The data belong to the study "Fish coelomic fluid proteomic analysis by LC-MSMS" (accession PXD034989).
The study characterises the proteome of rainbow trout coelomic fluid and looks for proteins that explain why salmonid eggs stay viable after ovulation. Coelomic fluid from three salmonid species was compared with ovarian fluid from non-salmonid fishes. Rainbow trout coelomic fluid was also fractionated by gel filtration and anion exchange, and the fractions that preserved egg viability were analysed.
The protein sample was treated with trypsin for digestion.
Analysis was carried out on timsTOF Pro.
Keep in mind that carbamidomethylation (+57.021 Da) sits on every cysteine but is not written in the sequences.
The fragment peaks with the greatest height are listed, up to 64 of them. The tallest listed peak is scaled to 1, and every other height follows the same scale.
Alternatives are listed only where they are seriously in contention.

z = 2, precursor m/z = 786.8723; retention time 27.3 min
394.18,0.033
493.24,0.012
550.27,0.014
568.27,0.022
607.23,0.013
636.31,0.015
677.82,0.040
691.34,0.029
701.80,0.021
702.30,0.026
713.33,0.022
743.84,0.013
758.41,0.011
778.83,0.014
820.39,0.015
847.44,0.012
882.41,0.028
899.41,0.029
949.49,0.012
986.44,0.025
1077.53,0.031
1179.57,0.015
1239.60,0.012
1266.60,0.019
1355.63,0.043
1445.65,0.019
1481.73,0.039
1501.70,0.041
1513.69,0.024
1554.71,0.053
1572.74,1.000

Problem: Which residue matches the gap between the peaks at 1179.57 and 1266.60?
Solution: The difference is 87.03, which corresponds to serine (S), residue mass 87.03.

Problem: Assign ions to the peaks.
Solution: 394.18 y3, 493.24 y4, 677.82 y11(2+), 691.34 y6, 847.44 y7, 882.41 b7, 1077.53 y9, 1179.57 b10, 1266.60 b11, 1501.70 y12, 1572.74 p

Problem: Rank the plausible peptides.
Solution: AFNYETRPTVSCK (99%)